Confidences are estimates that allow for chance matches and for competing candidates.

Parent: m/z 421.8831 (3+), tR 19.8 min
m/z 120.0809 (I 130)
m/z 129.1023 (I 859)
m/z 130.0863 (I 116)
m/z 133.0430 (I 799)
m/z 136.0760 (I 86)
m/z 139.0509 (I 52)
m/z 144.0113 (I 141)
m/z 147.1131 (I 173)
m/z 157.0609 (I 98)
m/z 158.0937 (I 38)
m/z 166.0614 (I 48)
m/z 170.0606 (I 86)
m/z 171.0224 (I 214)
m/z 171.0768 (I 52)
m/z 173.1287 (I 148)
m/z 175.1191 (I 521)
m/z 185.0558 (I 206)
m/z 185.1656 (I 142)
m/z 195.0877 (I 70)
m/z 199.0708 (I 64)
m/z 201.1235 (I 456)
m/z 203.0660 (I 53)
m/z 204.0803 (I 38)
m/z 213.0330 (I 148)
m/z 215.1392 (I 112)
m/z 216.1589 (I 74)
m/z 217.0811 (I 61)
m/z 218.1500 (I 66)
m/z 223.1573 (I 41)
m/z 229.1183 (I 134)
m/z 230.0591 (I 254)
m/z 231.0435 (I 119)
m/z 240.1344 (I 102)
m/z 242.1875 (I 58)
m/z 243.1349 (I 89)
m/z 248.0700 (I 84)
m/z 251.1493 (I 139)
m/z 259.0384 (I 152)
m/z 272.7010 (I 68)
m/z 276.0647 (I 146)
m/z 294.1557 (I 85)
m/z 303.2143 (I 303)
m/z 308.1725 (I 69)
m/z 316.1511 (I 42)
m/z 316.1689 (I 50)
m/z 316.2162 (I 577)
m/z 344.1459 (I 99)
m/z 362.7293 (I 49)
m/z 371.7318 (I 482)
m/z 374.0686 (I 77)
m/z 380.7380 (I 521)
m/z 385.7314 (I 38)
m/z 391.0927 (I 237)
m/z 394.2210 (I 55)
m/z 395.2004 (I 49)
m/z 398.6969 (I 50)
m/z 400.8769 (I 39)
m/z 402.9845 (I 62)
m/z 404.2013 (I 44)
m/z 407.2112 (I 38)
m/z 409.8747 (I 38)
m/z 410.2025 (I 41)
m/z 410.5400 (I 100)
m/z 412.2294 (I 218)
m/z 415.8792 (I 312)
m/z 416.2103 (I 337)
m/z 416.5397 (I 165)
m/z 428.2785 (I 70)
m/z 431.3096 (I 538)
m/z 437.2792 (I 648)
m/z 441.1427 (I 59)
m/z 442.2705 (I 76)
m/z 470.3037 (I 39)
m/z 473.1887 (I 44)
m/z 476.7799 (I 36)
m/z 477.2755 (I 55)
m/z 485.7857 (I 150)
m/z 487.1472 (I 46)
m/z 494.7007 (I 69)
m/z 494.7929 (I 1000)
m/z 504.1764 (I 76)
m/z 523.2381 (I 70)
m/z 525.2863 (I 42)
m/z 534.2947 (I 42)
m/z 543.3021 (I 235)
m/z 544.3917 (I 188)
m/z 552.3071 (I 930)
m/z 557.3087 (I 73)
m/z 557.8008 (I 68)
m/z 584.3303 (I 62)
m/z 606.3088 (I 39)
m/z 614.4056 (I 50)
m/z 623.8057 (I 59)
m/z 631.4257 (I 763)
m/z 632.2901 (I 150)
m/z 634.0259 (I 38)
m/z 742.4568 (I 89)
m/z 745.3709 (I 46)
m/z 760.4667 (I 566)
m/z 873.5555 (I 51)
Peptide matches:
* C[Carbamidomethyl]DDLESLKKR	99%
Modifications: carbamidomethylation on C1 | Chemical formula: C51H90N16O19S | Calculated mass: 1262.6289 Da | Precursor error: -1.1 ppm | Cleavages seen: 9 of 9 | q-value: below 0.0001 | Protein's organism: Dicentrarchus labrax | Observed mass: 1262.627 Da | Residues the ladder does not order: none
Peak identities: a1 = 133.0430 | y1-NH3 = 158.0937 | internal SL-CO = 173.1287 | y1 = 175.1191 | internal ES-H2O = 199.0708 | internal SL = 201.1235 | internal LE-CO = 215.1392 | y3²⁺ = 216.1589 | internal ES = 217.0811 | internal DL = 229.1183 | internal LK = 242.1875 | internal LE = 243.1349 | a2 = 248.0700 | y4²⁺ = 272.7010 | b2 = 276.0647 | y2 = 303.2143 | y5²⁺ = 316.2162 | internal DDL = 344.1459 | y6-H2O²⁺ = 371.7318 | y6²⁺ = 380.7380 | b3 = 391.0927 | prec-H2O³⁺ = 415.8792 | prec-NH3³⁺ = 416.2103 | y7-H2O²⁺ = 428.2785 | y3 = 431.3096 | y7²⁺ = 437.2792 | internal DDLE = 473.1887 | y8-H2O²⁺ = 485.7857 | y8²⁺ = 494.7929 | b4 = 504.1764 | y9-H2O²⁺ = 543.3021 | y4 = 544.3917 | y9²⁺ = 552.3071 | y5 = 631.4257 | y6-H2O = 742.4568 | y6 = 760.4667 | y7 = 873.5555

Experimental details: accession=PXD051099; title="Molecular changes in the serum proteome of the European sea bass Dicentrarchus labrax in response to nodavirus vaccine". The specimen is from Dicentrarchus labrax. Sample conditions: material: blood serum. The peptides result from digestion with trypsin. Mass spectrometer: Orbitrap Exploris 480.